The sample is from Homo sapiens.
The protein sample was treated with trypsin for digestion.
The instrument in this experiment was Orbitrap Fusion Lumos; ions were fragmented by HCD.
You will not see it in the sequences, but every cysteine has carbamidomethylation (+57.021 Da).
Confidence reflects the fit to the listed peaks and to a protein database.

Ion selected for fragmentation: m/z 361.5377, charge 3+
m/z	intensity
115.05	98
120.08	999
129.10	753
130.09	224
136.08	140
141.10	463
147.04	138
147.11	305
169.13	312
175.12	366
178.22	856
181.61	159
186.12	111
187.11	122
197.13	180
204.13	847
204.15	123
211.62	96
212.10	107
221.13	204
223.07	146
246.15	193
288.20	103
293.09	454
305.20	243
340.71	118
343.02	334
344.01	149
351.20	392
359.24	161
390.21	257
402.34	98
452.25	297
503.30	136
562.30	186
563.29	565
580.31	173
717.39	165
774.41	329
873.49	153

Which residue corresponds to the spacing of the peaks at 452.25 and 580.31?
The gap is 128.06, which matches glutamine (Q), residue mass 128.06.

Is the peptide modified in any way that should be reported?
Yes, it is modified: a diglycine remnant of ubiquitin on K1.

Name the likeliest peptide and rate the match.
K[+114.0429]FIQTFGK
How sure: 0.99

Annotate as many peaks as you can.
immonium F at 120.08; y2 at 204.13; y1-H2O at 129.10; y5-NH3 at 563.29; y3 at 351.20; y1 at 147.11; y4 at 452.25; b2 at 390.21; y1-NH3 at 130.09; y5-H2O at 562.30; y5 at 580.31; y2-NH3 at 187.11; y2-H2O at 186.12

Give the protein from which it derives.
DNA-dependent protein kinase catalytic subunit (PRKDC, P78527), residues 3631 to 3638.

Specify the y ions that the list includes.
y1, y2, y3, y4 and y5.

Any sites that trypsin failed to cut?
Missed sites: 0.